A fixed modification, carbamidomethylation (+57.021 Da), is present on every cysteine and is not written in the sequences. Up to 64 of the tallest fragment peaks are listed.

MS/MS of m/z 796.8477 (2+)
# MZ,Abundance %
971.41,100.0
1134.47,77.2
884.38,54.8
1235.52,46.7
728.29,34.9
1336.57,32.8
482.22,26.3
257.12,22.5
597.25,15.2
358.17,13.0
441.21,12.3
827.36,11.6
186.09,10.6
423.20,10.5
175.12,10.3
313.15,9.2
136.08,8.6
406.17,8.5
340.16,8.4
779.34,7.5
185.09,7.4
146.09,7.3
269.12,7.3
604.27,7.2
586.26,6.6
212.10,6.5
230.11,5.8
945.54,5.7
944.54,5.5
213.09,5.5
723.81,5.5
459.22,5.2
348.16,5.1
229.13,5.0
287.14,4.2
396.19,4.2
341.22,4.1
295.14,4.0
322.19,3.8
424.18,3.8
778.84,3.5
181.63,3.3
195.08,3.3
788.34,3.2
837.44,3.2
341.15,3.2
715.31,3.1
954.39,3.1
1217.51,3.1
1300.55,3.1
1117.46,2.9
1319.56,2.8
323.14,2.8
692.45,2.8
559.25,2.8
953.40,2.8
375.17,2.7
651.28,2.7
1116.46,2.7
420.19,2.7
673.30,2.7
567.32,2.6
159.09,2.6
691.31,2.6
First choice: AGQTTYSGVMDCFR 99%
Precursor error: +3.1 ppm | Explained intensity: 79% | Bond coverage: 11 of 13 | Observed mass: 1591.681 Da | Residues whose order the peaks leave open: A1-Q3
Peak identities:
  971.41 y8+
  1134.47 y9+
  884.38 y7+
  1235.52 y10+
  728.29 y5+
  1336.57 y11+
  482.22 y3+
  257.12 b3+
  597.25 y4+
  358.17 b4+
  441.21 b5-H2O+
  827.36 y6+
  186.09 internal-GQ
  175.12 y1+
  136.08 imm. Y
  340.16 b4-H2O+
  269.12 internal-GQT-H2O
  604.27 b6-H2O+
  212.10 internal-QT-H2O
  230.11 internal-QT
  723.81 y12-H2O++
  459.22 b5+
  229.13 a3+
  287.14 internal-GQT
  322.19 y2+
  341.15 b4-NH3+
  1217.51 y10-H2O+
  1117.46 y9-NH3+
  953.40 y8-H2O+
  375.17 internal-SGVM
  1116.46 y9-H2O+
  691.31 b7-H2O+

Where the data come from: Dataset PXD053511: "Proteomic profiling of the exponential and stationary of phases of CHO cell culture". This sample is of Cricetulus griseus origin. Recorded for this sample: strain: CHO-K1GS (non-antibody producing); material: cell pellet; medium: CD FortiCHO with 4 mM L-glutamine; treatment: cycloheximide before harvest; dose: 100 µg/ml for 5 min; time: 96 h (exponential phase). Cleavage enzyme: trypsin. Instrument: Orbitrap Eclipse; fragmentation: HCD.